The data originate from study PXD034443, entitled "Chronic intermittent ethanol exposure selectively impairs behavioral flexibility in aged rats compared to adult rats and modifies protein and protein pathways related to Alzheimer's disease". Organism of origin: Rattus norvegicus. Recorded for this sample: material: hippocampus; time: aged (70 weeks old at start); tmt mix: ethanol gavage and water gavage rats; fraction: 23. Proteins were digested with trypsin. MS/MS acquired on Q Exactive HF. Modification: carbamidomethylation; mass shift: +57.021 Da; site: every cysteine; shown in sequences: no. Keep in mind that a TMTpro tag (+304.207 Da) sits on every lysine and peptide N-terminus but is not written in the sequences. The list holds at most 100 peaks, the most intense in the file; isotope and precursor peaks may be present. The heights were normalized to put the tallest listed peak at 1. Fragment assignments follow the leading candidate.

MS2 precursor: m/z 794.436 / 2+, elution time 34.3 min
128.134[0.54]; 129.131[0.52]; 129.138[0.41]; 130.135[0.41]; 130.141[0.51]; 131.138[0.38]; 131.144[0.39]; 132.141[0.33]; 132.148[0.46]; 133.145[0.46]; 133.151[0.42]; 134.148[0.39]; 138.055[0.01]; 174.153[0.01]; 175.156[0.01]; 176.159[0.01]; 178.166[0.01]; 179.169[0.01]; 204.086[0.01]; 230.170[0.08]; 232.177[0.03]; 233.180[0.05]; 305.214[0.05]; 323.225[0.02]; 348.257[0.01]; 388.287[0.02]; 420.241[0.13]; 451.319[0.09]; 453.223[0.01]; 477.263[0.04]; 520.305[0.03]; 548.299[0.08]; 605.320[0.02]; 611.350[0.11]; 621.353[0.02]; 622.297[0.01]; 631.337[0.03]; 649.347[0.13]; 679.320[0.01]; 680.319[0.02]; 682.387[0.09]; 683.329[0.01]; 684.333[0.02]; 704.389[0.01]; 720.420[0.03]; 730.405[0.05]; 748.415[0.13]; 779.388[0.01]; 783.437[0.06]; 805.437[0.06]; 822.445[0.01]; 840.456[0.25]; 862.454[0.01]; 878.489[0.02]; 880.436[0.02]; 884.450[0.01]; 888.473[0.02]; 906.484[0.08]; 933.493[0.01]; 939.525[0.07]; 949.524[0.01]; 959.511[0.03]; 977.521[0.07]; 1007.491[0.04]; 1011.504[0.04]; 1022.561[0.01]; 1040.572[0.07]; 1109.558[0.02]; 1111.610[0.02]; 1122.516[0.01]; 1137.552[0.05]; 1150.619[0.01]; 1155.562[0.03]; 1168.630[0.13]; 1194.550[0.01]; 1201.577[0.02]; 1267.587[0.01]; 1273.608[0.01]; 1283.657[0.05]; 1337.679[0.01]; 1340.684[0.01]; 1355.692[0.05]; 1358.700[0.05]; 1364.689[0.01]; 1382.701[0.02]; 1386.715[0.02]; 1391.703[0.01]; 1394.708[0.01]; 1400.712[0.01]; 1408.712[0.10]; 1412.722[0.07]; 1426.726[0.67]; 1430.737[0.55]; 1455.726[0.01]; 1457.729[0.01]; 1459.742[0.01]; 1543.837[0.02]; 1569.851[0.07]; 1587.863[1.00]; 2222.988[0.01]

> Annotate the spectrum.
451.319 y(1) | 611.350 y(2) | 682.387 y(3) | 783.437 y(4) | 840.456 y(5) | 939.525 y(6) | 1040.572 y(7) | 1111.610 y(8) | 1168.630 y(9) | 420.241 b(1) | 477.263 b(2) | 548.299 b(3) | 649.347 b(4) | 748.415 b(5) | 805.437 b(6) | 906.484 b(7) | 977.521 b(8) | 1137.552 b(9) | 822.445 y(5)-H2O | 1022.561 y(7)-H2O | 1150.619 y(9)-H2O | 631.337 b(4)-H2O | 730.405 b(5)-H2O | 888.473 b(7)-H2O | 959.511 b(8)-H2O | 520.305 a(3) | 621.353 a(4) | 720.420 a(5) | 878.489 a(7) | 949.524 a(8) | 1109.558 a(9) | 1587.863 prec | 305.214 tag ion | 128.134 reporter | 129.131 reporter | 129.138 reporter | 130.135 reporter | 130.141 reporter | 131.138 reporter | 131.144 reporter | 132.141 reporter | 132.148 reporter | 133.145 reporter | 133.151 reporter | 134.148 reporter

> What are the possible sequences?
DGATVGTACK 0.99

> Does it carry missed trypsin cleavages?
None present.

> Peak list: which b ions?
b1, b2, b3, b4, b5, b6, b7, b8 and b9.

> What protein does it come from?
Coronin-7 (Coro7, O35828), residues 179 to 188; number of other genes with the same peptide: 1.